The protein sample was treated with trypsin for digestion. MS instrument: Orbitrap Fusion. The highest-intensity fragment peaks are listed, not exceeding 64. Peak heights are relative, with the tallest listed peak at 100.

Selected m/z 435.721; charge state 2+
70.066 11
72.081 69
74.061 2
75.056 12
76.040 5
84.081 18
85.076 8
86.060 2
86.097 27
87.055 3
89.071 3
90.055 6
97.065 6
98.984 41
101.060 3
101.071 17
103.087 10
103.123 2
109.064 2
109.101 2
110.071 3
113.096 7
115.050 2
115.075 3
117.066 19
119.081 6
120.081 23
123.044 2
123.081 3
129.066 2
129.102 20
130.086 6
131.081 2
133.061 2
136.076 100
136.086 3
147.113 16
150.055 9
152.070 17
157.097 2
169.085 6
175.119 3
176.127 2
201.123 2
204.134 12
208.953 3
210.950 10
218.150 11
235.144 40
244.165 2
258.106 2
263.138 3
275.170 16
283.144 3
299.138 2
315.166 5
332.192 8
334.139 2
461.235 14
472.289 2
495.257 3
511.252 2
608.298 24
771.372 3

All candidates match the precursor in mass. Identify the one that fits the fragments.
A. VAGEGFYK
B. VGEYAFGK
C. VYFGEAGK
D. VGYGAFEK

Choose C, VYFGEAGK.

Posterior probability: 0.99
Interpreted peaks: 147.113 y1+; 204.134 y2+; 275.170 y3+; 461.235 y5+; 608.298 y6+; 771.372 y7+; 263.138 b2+; 129.102 y1-H2O+; 130.086 y1-NH3+; 235.144 a2+; 101.071 internal AG-CO; 129.066 internal AG; 258.106 internal GEA; 334.139 internal FGE; 72.081 imm. V; 84.081 imm. K-NH3; 120.081 imm. F; 136.076 imm. Y